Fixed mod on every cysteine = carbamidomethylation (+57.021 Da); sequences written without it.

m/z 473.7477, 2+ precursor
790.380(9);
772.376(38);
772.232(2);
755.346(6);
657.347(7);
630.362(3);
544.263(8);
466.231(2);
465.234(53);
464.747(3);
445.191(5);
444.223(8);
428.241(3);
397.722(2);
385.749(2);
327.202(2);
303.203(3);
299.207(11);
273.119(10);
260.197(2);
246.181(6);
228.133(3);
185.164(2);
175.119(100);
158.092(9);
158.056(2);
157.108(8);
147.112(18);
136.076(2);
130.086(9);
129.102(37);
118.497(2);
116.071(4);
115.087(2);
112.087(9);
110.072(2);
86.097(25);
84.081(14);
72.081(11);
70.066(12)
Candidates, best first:
1) RCQVLDR [very strong, 99%]
PTMs: only the fixed ones | Chemical formula: C37H67N15O12S | Share of listed intensity explained: 67% | Bond coverage: 6 of 6 | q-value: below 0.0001 | Precursor neutral mass: 945.481 Da
Fragment assignments: y1 175.12, prec-NH3^2 465.23, b6 772.38, L/I immonium 86.10, V immonium 72.08, y2-NH3 273.12, y1-NH3 158.09, y6 790.38, R-NH3 immonium 112.09, b4 544.26, y1-H2O 157.11, b5 657.35, b6-NH3 755.35, b3 445.19, prec-H2O^2 464.75, internal QV 228.13, y5 630.36

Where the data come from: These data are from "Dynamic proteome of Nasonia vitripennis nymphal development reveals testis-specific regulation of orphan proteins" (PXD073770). The analysed material came from Nasonia vitripennis. The protein sample was treated with trypsin for digestion. The instrument used was Q Exactive HF.